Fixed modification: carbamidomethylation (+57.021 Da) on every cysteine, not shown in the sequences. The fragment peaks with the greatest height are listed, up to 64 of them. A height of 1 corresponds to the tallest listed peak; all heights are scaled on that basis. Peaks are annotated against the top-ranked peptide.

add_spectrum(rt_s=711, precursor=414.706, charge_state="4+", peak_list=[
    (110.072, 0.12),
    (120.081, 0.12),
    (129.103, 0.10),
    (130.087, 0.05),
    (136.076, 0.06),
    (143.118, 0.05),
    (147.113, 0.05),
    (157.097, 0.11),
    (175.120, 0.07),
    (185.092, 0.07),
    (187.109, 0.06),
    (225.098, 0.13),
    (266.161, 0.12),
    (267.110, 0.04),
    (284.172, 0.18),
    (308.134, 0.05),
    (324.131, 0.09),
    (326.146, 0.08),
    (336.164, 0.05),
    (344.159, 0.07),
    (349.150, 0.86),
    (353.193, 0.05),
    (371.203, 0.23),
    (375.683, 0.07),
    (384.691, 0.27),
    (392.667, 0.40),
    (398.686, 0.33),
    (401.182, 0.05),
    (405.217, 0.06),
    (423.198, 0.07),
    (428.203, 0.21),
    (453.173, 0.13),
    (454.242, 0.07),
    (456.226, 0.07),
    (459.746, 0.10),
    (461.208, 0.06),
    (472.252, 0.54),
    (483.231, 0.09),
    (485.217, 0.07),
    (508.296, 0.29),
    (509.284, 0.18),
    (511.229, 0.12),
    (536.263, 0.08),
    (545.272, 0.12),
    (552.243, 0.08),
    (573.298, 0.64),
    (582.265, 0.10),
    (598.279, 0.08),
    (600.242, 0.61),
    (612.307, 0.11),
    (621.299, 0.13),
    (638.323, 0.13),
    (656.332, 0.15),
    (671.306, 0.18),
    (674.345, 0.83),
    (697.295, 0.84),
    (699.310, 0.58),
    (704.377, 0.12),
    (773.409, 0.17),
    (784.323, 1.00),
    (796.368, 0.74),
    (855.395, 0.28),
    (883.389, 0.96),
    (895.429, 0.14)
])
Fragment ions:
147.11	y1 +K
284.17	y2 +H
371.20	y3 +S
472.25	y4 +T
573.30	y5 +T
674.35	y6 +T
773.41	y7 +V
185.09	b2 +SP
461.21	b4 +FE
784.32	b7 +HAD
392.67	b7++
883.39	b8 +V
129.10	y1-H2O
130.09	y1-NH3
266.16	y2-H2O
353.19	y3-H2O
454.24	y4-H2O
656.33	y6-H2O
326.15	b6-H2O++
157.10	a2
855.40	a8
225.10	int(SH)
267.11	int(EH)
324.13	int(HAD)
423.20	int(HADV)
453.17	int(EHAD)
485.22	int(FEHA)
511.23	int(PFEH)
582.27	int(PFEHA)
697.30	int(PFEHAD)
110.07	Imm-H
120.08	Imm-F
Rank 1: SPFEHADVVTTTSHK
Chance of being right: 99%
Could also be: nothing close
Modified residues: none
Formula: C72H110N20O25
Explained intensity: 57%
Backbone bonds with an ion: 10 of 14
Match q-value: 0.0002
Neutral mass: 1654.795 Da

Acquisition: Origin (species): Polytomella sp. SAG 198.80. The study asks which metabolic pathways let the non-photosynthetic green alga Polytomella sp. assimilate butyrate, a volatile fatty acid found in dark fermentation effluents. Cells were grown on acetate or butyrate at 1 gC/L, sampled in exponential phase and compared by label-free quantitative proteomics, with three biological replicates per carbon source. Recorded for this sample: strain: SAG 198.80; material: cells; medium: HAP medium with acetate (1 gC/L); time: exponential growth phase. The enzyme used for digestion was trypsin. Analysis was carried out on Q Exactive HF.